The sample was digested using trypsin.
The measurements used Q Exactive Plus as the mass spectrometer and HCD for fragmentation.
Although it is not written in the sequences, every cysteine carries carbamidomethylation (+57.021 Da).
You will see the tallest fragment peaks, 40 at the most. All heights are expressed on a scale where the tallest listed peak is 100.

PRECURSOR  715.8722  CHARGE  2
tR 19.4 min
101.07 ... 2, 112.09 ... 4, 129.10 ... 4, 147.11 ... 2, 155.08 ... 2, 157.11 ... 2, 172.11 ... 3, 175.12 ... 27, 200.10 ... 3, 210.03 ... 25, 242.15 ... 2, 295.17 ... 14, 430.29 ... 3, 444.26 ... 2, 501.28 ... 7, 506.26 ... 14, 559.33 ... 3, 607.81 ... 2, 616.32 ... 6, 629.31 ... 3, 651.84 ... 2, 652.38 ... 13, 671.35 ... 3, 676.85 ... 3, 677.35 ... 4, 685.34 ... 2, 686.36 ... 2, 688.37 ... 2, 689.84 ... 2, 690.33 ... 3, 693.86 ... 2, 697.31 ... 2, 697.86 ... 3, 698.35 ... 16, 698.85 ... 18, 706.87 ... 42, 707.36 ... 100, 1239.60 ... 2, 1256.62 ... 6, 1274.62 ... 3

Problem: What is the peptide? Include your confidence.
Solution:
1. QATENAKEEVRR (prob. 0.99)

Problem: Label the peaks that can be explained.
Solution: 707.36 prec-NH3++ | 706.87 prec-H2O++ | 175.12 y_1 | 501.28 y_8++ | 616.32 y_10++ | 1256.62 b_11 | 112.09 imm R-NH3 | 559.33 y_4 | 430.29 y_3 | 172.11 a_2 | 671.35 y_5-NH3 | 200.10 b_2 | 651.84 y_11++ | 1239.60 b_11-NH3 | 688.37 y_5 | 607.81 y_10-NH3++ | 444.26 y_7++ | 157.11 y_1-H2O | 101.07 a_1

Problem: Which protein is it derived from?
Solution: Elongation factor 1-gamma (EEF1G, P26641), residues 126 to 137.

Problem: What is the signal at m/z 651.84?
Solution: m/z 651.84 represents y_11++, namely the last 11 residues (ATENAKEEVRR), charge 2+.

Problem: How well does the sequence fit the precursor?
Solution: Calculated m/z: 715.8710; error: +1.7 ppm.